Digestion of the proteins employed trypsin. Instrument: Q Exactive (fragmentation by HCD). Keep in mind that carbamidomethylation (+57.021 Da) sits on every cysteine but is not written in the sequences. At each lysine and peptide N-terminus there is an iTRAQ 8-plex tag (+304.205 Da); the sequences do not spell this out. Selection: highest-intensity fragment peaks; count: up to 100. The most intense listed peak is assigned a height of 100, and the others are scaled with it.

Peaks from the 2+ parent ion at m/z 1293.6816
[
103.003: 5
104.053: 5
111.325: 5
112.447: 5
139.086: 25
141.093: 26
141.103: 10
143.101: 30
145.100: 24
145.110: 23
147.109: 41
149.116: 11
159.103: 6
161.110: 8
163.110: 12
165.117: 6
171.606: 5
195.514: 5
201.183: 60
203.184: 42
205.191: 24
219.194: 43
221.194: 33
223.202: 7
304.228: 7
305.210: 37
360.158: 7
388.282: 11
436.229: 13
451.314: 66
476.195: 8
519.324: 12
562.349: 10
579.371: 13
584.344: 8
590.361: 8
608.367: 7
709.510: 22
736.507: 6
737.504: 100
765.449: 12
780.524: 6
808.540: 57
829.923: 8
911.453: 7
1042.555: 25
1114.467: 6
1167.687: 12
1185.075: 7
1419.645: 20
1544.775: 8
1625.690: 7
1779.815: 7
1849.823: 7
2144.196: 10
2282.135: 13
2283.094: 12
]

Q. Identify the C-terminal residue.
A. It is lysine (K).

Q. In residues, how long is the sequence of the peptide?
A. The peptide is 13 residues long.

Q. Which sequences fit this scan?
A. KAPFDMMDNYWQK [99%]

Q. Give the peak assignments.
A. 737.504 b1 | 451.314 y1 | 808.540 b2 | 305.210 tag ion | 1042.555 y5 | 709.510 a1 | 1419.645 y8 | 579.371 y2 | 1167.687 b5 | 765.449 y3 | 562.349 y2-17 | 829.923 b9^2 | 1544.775 b8 | 1849.823 y12 | 911.453 b10^2 | 104.053 Imm-M

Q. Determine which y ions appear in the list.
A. y1, y2, y3, y5, y8 and y12.

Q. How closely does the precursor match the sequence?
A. The expected m/z is 1293.6842, making the error -2.0 ppm.

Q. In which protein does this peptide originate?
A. Histidine kinase/HSP90-like ATPase domain-containing protein (PCOR1329_LOCUS69504, A0ABN9WQ13, Prorocentrum cordatum), residues 364 to 376.